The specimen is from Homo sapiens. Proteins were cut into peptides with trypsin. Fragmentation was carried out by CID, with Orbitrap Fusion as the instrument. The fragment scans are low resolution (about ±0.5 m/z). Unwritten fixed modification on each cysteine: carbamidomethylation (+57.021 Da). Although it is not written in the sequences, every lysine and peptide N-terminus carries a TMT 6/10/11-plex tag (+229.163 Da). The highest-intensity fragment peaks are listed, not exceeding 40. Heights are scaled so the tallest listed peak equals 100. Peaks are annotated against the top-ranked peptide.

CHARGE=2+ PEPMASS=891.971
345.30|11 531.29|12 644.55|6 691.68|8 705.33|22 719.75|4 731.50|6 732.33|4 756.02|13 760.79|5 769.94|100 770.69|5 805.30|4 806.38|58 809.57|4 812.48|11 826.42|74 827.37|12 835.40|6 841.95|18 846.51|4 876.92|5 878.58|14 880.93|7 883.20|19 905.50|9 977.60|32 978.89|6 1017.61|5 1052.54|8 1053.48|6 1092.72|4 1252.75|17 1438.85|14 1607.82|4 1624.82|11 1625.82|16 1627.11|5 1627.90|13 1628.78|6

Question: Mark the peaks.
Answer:
731.50 y4
878.58 y5 +F
977.60 y6 +V
1092.72 y7 +D
1252.75 y8 +C
691.68 y9^2 +E
1438.85 y10 +G
345.30 b1 +D
531.29 b3 +GE
806.38 b5 +CD
905.50 b6 +V
1052.54 b7 +F
705.33 b8^2 +K
769.94 b9^2 +E
826.42 b10^2 +I
883.20 p-H2O^2
1053.48 b7 M+1

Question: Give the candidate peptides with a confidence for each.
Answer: DGECDVFKEIL
ID confidence: 0.99
Also possible: nothing close

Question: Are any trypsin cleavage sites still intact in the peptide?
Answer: The enzyme failed to cut after K8, giving a count of 1.

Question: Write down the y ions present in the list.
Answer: y4, y5, y6, y7, y8, y9 and y10.

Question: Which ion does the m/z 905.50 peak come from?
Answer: The annotation at m/z 905.50 is b6, which stands for the first 6 residues (DGECDV), charge 1+.